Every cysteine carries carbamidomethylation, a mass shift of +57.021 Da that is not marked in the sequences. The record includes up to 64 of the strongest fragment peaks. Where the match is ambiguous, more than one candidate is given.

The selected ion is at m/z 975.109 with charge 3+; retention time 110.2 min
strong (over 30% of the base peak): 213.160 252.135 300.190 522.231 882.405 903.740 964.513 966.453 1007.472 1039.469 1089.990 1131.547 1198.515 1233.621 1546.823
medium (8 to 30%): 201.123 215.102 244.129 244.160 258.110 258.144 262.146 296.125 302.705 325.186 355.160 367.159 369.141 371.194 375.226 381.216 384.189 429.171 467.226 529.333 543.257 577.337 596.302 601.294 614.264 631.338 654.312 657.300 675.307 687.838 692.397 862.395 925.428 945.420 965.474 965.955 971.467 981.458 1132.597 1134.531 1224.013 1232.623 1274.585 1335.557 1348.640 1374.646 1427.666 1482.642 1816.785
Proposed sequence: VDPTANM[+15.9949]TPEQLQFHYFNM[+15.9949]HDLDK, probability 90%
Protein match: EF-hand domain-containing protein (CELE_F55A11.1, Q20796)
Protein positions: 69-92
Precursor neutral mass: 2922.305 Da
Order not fixed by the main ion series: V1-D2, P3-M7, P9-Q11, L12-Q13, Y16-D21, L22-K24
Labelled peaks: y3 375.226, y9 1198.515, y10 1335.557, y11 1482.642, y13++ 862.395, y16++ 1039.469, y17++ 1089.990, y22+++ 903.740, b2 215.102, y2-H2O 244.129, y16-CH4SO++ 1007.472

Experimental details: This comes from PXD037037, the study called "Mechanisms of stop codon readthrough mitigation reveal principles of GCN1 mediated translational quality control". Organisms in this study: Caenorhabditis elegans and Homo sapiens. Protease: trypsin. Instrument = Q Exactive HF; fragmentation = HCD.